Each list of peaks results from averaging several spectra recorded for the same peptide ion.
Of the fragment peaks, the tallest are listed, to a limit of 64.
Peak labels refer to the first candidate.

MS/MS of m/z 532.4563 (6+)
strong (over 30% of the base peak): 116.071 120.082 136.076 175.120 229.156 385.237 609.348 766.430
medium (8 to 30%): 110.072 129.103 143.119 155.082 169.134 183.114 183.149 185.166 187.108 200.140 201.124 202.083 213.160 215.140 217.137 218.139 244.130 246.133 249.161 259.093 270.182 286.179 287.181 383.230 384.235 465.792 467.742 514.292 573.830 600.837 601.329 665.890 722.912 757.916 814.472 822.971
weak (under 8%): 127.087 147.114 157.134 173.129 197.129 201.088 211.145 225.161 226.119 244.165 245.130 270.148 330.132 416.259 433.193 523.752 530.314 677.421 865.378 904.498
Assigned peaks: 175.120 y1 +R; 416.259 y6²⁺; 465.792 y7²⁺ +V; 530.314 y8²⁺ +E; 573.830 y9²⁺ +S; 609.348 y10²⁺ +A; 665.890 y11²⁺ +I; 722.912 y12²⁺ +N; 766.430 y13²⁺ +S; 822.971 y14²⁺ +L; 904.498 y15²⁺ +Y; 270.182 b3 +VAV; 677.421 y5-NH3; 600.837 y10-NH3²⁺; 757.916 y13-NH3²⁺; 143.119 a2; 173.129 internal LS-CO; 183.114 internal LS-H2O; 185.166 internal VI-CO; 201.088 internal EA; 201.124 internal LS; 202.083 internal SN; 213.160 internal VI; 259.093 internal EE; 330.132 internal EEA; 110.072 H immonium; 136.076 Y immonium; 601.329 y10-NH3²⁺ 13C
Possible sequences:
1. VAVIGGGN[Deamidated]TAVEEALYLSNIASEVHLIHRR [0.90]
Formula: C140H229N41O44
Calculated mass: 3188.6942 Da
Share of listed intensity explained: 52%
Bond coverage: 12 of 29
Order not fixed by the main ion series: V1-V3, I4-L15, H25-R29

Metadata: The specimen is from Escherichia coli. Precursor fragmentation: HCD.